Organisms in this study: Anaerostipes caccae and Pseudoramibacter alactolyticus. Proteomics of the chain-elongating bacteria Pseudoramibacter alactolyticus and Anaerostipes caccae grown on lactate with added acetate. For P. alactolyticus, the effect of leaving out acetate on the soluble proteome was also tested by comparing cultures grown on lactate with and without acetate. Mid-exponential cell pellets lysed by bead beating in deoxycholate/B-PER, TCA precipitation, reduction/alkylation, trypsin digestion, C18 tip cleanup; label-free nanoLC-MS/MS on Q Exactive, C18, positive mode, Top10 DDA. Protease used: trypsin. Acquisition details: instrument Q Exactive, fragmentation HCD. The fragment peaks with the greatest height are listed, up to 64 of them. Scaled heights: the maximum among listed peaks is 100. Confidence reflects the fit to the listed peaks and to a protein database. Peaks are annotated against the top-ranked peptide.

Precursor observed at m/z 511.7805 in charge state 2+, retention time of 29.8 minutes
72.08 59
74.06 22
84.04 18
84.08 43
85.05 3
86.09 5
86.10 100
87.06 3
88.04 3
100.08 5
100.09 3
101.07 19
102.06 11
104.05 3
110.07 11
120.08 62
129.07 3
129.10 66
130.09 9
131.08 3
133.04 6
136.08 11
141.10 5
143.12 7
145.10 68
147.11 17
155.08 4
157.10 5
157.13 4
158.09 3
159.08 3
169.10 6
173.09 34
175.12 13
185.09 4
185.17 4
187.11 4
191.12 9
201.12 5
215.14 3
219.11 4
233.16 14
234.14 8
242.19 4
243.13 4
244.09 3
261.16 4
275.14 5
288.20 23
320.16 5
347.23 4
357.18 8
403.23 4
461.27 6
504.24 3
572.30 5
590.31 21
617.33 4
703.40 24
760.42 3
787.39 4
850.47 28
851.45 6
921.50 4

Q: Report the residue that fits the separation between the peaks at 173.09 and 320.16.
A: Here the gap is 147.07, a match for phenylalanine (F) with its residue mass of 147.07.

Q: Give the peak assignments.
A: 147.11 y1, 234.14 y2, 347.23 y3, 461.27 y4, 590.31 y5, 703.40 y6, 850.47 y7, 921.50 y8, 173.09 b2, 320.16 b3, 129.10 y1-H2O, 130.09 y1-NH3, 572.30 y5-H2O, 155.08 b2-H2O, 74.06 a1, 145.10 a2, 191.12 internal AF-CO, 201.12 internal LS, 215.14 internal LE-CO, 219.11 internal AF, 233.16 internal FL-CO, 243.13 internal LE, 244.09 internal EN, 261.16 internal FL, 357.18 internal LEN, 504.24 internal FLEN, 84.04 Imm-E-H2O, 84.08 Imm-K-NH3, 86.10 Imm-L/I, 87.06 Imm-N, 102.06 Imm-E, 120.08 Imm-F

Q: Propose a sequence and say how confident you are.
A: TAFLENLSK
Match probability: 99%
Runners-up: none

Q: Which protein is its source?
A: Nitrite/sulfite reductase ferredoxin domain protein (ANACAC_01736, B0MDU3, Anaerostipes caccae), residues 266 to 274.

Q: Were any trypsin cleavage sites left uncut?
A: Count: 0.

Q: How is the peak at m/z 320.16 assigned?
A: What appears at m/z 320.16 is b3, namely the first 3 residues (TAF), charge 1+.